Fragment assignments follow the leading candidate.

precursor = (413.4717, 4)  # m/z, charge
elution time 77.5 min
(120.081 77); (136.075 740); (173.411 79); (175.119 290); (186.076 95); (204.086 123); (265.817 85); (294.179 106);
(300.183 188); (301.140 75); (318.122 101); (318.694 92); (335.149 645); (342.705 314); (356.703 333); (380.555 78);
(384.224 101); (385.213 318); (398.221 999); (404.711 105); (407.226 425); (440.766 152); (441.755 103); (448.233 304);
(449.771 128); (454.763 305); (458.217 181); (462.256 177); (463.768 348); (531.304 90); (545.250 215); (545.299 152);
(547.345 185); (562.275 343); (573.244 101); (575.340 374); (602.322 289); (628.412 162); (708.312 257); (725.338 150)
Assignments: 175.119 = y1 +R, 335.149 = y2 +C(cam), 448.233 = y3 +I, 562.275 = y4 +N, 725.338 = y5 +Y, 462.256 = b4, 575.340 = b5 +L, 356.703 = b6(2+) +H, 407.226 = b7(2+) +T, 463.768 = b8(2+) +L, 545.299 = b9(2+) +Y, 602.322 = b10(2+) +N, 318.122 = y2-NH3, 545.250 = y4-NH3, 708.312 = y5-NH3, 398.221 = b7-H2O(2+), 454.763 = b8-H2O(2+), 547.345 = a5, 136.075 = imm Y
Sequence: RAPHLHTLYNIC(cam)R
Match confidence: 99%
Mods: carbamidomethylation on C12; Share of listed intensity explained: 71%; Backbone bonds with an ion: 9 of 12; Source protein: Cyclin-G-associated kinase (GAK, O14976); Species: Homo sapiens; Precursor neutral mass: 1649.858 Da

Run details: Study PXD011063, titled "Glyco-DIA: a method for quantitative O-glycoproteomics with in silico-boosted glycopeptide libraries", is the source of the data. Species sampled: Homo sapiens. Experimental condition: material: cells; extract: tryptic digest, VVA lectin enrichment (Tn glycopeptides). Protein digestion was performed with trypsin. These are HCD spectra acquired on Orbitrap Fusion.